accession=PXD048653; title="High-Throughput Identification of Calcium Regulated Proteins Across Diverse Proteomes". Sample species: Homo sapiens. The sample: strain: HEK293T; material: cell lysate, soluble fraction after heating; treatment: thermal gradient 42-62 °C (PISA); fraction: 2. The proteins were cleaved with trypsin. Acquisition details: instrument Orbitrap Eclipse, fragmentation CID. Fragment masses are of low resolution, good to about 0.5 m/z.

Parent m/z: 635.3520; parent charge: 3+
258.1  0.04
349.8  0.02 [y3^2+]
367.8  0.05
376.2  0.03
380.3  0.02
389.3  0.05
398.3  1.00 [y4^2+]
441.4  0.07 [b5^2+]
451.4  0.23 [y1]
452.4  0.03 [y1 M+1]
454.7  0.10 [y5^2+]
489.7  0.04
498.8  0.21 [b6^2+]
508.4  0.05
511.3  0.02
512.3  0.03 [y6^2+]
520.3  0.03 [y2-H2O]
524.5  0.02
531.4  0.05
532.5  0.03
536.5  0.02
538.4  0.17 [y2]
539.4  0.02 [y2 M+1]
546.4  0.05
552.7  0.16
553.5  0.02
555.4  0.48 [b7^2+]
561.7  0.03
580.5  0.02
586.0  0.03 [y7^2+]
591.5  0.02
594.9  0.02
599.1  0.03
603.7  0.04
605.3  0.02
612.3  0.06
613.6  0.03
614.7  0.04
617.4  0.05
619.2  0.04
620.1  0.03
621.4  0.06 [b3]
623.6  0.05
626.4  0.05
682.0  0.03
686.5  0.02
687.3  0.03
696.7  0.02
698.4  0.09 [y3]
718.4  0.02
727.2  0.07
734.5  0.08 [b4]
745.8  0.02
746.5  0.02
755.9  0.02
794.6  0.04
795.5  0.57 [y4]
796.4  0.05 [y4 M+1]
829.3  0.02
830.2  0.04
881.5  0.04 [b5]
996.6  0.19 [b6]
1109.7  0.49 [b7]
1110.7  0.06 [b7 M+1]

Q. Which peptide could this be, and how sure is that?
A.
1. (+304.21)-TSQLFDLPC(+57.02)SK(+304.21) | 0.99

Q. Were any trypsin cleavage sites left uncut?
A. There are none.

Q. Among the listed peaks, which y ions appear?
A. y1, y2, y3, y4, y5, y6 and y7.

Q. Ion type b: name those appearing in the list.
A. b3, b4, b5, b6 and b7.